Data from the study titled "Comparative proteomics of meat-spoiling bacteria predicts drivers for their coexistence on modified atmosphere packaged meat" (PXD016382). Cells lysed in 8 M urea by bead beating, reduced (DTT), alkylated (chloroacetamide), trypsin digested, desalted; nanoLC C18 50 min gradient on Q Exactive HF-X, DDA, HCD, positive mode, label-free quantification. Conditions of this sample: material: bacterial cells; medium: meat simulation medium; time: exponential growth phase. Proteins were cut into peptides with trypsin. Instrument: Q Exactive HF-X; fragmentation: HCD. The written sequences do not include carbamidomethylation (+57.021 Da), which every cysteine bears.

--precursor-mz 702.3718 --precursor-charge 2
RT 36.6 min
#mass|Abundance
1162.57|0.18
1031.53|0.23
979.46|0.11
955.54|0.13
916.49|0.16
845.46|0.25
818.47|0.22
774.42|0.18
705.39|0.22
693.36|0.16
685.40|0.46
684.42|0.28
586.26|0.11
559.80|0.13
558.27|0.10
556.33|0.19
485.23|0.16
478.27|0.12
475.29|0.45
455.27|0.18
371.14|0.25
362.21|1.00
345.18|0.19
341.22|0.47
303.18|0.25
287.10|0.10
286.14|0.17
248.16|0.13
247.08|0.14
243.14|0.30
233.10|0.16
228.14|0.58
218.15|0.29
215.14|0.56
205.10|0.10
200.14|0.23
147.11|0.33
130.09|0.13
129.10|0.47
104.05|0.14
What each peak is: 147.11: y1 | 218.15: y2 | 705.39: y7 | 818.47: y8 | 955.54: y9 | 478.27: y9²⁺ | 559.80: y10²⁺ | 286.14: b3 | 129.10: y1-H2O | 130.09: y1-NH3 | 200.14: y2-H2O | 693.36: precursor-H2O²⁺
Assignment: VADYHLTVTGEAK
Probability: 0.99
Error: +14.1 ppm
Intensity explained: 26%
Bonds covered: 6 of 12
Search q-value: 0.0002
Precursor neutral mass: 1402.729 Da
Order not fixed by the main ion series: V1-D3, T7-E11
Probable second peptide in the scan: EIMDAANNTGAAVK, charge 2, m/z 702.85; its peaks: 243.14: b2 | 774.42: y8 | 845.46: y9 | 916.49: y10 | 1031.53: y11 | 1162.57: y12